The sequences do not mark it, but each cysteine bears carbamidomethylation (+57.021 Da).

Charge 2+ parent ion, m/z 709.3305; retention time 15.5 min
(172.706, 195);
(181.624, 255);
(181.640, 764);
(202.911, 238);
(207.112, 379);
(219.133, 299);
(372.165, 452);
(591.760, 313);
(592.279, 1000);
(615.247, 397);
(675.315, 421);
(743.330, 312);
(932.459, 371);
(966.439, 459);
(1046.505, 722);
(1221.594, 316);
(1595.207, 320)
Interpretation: SFHNEKPETESL 99%
Modified residues: none
Elemental formula: C61H92N16O23
Intensity explained: 60%
Neutral mass: 1416.646 Da
Specificity: one end was not made by the enzyme
Order not shown by the fragments: S1-F2, P7-E10, S11-L12
Matched peaks:
  207.112 a2
  219.133 y2
  372.165 b3
  591.760 b10-NH3++
  592.279 y10++
  615.247 b5
  675.315 y6
  932.459 y8
  1046.505 y9

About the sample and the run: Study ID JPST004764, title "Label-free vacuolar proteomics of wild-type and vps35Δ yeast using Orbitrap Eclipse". The origin of the sample is Saccharomyces cerevisiae. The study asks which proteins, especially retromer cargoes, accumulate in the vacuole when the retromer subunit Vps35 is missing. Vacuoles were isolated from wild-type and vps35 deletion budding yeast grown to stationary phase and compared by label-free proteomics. Digestion of the proteins employed trypsin. How were the spectra acquired? On Orbitrap Eclipse, using HCD.